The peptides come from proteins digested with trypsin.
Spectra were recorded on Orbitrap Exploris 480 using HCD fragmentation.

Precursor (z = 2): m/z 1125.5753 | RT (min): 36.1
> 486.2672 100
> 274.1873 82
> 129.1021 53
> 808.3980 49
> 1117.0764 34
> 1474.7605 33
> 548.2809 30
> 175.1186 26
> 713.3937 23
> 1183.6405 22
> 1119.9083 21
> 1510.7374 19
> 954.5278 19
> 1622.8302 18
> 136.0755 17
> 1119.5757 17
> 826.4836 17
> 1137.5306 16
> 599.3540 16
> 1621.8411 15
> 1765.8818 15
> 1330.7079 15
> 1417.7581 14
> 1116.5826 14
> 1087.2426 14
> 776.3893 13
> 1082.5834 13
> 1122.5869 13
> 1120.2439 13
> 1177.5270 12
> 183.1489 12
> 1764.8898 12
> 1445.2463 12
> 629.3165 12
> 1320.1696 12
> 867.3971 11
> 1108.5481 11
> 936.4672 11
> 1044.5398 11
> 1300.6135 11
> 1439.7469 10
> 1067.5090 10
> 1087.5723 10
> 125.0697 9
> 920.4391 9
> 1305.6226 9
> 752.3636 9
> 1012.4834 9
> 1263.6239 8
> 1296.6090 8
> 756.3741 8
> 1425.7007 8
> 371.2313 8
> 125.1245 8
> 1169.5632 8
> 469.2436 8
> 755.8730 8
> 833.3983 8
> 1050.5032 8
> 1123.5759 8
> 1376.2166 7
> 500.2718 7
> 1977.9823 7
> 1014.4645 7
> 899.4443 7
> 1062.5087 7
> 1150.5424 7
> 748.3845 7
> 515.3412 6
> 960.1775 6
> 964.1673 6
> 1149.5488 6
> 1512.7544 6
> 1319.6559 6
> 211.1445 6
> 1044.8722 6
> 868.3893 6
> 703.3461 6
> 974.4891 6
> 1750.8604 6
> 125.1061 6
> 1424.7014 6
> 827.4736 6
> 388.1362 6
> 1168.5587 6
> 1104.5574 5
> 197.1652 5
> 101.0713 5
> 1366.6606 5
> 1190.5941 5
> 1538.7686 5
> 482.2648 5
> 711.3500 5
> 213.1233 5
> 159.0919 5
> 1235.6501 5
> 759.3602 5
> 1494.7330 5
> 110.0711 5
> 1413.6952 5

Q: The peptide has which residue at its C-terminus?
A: Arginine [R].

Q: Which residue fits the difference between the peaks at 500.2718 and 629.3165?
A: A difference of 129.0447 is observed; it matches glutamate (E), residue mass 129.0426.

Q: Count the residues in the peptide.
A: Residues: 19.

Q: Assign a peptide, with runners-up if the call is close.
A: KIEEEFGSFTQQLNIPDVR
Match confidence: secure, 99%

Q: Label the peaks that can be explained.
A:
486.2672  y4
274.1873  y2
1117.0764  precursor-NH3(2+)
1474.7605  y13
175.1186  y1
713.3937  y6
1183.6405  y10
954.5278  y8
826.4836  y7
599.3540  y5
1621.8411  y14
1765.8818  b15 13C
1330.7079  y11
1417.7581  y12
1116.5826  precursor-H2O(2+)
776.3893  b6
1082.5834  y9
183.1489  internal-IP-CO
1764.8898  b15
629.3165  b5
1067.5090  b9
920.4391  b8
1296.6090  b11
371.2313  b3
1169.5632  b10 13C
469.2436  y4-NH3
833.3983  b7
500.2718  b4
1150.5424  b10-H2O
748.3845  a6
211.1445  internal-IP
1750.8604  y15
388.1362  internal-EEE
1168.5587  b10
101.0713  Q immonium
482.2648  b4-H2O
759.3602  b6-NH3

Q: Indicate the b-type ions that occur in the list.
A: b3, b4, b5, b6, b7, b8, b9, b10, b11 and b15.

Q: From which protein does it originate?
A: Sulfate adenylyltransferase subunit 1 (cysN, B2URN7), residues 171 to 189.

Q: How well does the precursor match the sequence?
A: The theoretical m/z is 1125.5737, which gives an error of +1.4 ppm.